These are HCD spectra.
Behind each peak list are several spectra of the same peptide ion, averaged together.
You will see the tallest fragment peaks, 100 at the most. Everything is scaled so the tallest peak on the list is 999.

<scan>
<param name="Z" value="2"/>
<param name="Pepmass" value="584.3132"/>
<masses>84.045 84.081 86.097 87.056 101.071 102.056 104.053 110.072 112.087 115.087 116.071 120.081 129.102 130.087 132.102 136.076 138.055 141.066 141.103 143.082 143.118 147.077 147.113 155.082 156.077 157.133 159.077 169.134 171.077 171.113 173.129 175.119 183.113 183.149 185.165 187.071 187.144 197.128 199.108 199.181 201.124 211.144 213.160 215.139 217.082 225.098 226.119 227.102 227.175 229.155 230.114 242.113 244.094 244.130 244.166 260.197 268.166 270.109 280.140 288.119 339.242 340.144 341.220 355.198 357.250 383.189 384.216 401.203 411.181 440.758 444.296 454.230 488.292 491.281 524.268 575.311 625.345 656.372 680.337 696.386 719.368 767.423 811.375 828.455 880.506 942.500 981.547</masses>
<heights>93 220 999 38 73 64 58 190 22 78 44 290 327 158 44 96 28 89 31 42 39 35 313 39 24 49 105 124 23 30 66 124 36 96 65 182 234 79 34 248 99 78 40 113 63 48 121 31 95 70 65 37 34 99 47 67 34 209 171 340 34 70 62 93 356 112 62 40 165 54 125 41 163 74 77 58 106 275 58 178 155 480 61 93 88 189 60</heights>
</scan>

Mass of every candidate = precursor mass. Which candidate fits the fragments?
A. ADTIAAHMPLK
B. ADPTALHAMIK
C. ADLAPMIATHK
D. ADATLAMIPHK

It's A: ADTIAAHMPLK. Matched b and y fragment ions: 17 for A, 5 for B, 4 for C and 6 for D.

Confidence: near certain, 99%
Labelled peaks: 84.081: K-NH3 immonium, 86.097: L/I immonium, 104.053: M immonium, 110.072: H immonium, 115.087: int AA-CO, 129.102: y1-H2O, 130.087: y1-NH3, 143.082: int AA, 147.113: y1, 159.077: a2, 183.149: int PL-CO, 187.071: b2, 187.144: int TI-CO, 197.128: int TI-H2O, 211.144: int PL, 215.139: int TI, 217.082: int DT, 260.197: y2, 270.109: b3-H2O, 280.140: int AAH, 288.119: b3, 339.242: y3-H2O, 340.144: int AHM, 357.250: y3, 383.189: b4-H2O, 384.216: y7^2, 401.203: b4, 411.181: int AAHM, 440.758: y8^2, 454.230: b5-H2O, 488.292: y4, 491.281: y9^2, 575.311: prec-H2O^2, 625.345: y5, 680.337: b7, 696.386: y6, 767.423: y7, 811.375: b8, 880.506: y8, 981.547: y9